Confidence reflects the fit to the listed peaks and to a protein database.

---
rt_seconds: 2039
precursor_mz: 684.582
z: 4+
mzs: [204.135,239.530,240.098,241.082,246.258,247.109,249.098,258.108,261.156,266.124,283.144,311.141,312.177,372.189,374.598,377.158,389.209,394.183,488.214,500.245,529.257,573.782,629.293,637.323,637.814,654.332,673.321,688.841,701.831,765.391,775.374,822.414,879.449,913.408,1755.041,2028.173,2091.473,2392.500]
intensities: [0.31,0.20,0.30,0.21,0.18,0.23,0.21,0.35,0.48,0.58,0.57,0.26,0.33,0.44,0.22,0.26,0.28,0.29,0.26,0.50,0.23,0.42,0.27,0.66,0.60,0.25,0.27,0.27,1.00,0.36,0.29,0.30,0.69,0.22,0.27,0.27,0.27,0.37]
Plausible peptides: {"[Carbamidomethyl]-RFYLAGNHEQEFLQYQHQQGGK": "very low, 30%"}
Ions assigned: 204.135 -> y2, 261.156 -> y3, 372.189 -> y4-NH3, 389.209 -> y4, 394.183 -> int(QHQ), 500.245 -> y5-NH3, 654.332 -> y6, 701.831 -> b11 2+, 775.374 -> b12 2+, 879.449 -> b7

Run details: The proteins underwent trypsin digestion. Fragmentation was done with HCD.